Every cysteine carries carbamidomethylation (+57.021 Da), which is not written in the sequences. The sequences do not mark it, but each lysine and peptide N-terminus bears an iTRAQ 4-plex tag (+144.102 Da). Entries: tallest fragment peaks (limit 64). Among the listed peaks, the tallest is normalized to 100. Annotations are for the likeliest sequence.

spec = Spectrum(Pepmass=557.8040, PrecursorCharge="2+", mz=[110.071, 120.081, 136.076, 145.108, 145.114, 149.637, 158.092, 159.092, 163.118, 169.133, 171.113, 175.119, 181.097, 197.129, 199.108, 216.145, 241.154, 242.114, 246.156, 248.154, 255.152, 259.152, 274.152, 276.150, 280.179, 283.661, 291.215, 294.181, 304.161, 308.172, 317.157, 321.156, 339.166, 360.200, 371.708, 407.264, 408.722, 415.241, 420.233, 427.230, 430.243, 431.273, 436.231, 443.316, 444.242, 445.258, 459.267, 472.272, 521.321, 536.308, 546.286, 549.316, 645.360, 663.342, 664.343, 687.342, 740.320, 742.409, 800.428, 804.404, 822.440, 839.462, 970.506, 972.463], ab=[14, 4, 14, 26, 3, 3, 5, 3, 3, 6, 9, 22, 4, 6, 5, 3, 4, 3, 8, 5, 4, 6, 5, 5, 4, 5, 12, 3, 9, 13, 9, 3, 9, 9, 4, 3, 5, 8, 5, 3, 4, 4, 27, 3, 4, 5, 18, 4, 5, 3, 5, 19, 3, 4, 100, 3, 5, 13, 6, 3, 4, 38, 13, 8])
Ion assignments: 175.12 = y1, 304.16 = y2, 546.29 = y4, 645.36 = y5, 742.41 = y6, 371.71 = y6(2+), 839.46 = y7, 420.23 = y7(2+), 276.15 = b1, 158.09 = y1-NH3, 822.44 = y7-NH3, 248.15 = a1, 294.18 = internal PPV, 407.26 = internal PPVL, 536.31 = internal PPVLE, 145.11 = whole tag
Suggested sequence: MPPVLEER
Confidence: 99%
PTMs: only the fixed ones | Chemical formula: C46[13C]3H83N12[15N]O14S | Calculated mass: 1113.5974 Da | Error: -3.6 ppm | Intensity explained: 27% | Source protein: Small ribosomal subunit protein mS22 (Mrps22, Q9CXW2) | Species: Mus musculus | Neutral mass: 1113.593 Da

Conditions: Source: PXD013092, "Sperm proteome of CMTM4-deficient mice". The sample derives from Mus musculus. Experimental condition: material: sperm; itraq mix: Cmtm4 knockout and wild type. Proteins were subjected to digestion with trypsin. The instrument in this experiment was Q Exactive.